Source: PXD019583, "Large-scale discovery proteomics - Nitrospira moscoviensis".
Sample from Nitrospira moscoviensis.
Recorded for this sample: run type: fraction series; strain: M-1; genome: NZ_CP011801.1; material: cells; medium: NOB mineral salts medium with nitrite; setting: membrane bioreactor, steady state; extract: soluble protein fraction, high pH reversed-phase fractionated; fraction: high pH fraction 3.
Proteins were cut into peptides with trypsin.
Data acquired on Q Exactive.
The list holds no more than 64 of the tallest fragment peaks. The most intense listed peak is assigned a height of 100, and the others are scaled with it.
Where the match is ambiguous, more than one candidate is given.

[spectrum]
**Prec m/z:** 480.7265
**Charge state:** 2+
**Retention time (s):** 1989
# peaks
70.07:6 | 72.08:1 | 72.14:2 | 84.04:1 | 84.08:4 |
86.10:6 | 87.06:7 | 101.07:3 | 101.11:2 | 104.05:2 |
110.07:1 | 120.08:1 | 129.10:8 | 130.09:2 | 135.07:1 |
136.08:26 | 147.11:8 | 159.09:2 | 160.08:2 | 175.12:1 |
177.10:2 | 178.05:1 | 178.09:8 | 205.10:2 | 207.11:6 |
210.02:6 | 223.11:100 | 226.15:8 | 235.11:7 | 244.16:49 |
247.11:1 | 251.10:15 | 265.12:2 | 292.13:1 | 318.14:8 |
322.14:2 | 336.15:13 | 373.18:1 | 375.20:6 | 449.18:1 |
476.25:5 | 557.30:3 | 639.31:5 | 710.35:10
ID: SYAYTMPK
Probability correct: 99%
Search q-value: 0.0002 | Organism: Nitrospira moscoviensis | Order not fixed by the main ion series: S1-Y2
Peak labels: 147.11 y1, 244.16 y2, 375.20 y3, 476.25 y4, 639.31 y5, 710.35 y6, 251.10 b2, 322.14 b3, 129.10 y1-H2O, 130.09 y1-NH3, 226.15 y2-H2O, 223.11 a2, 207.11 internal YA-CO, 235.11 internal YA, 247.11 internal YT-H2O, 265.12 internal YT, 318.14 internal AYT-H2O, 336.15 internal AYT, 70.07 Imm-P, 84.08 Imm-K-NH3, 101.11 Imm-K, 104.05 Imm-M, 136.08 Imm-Y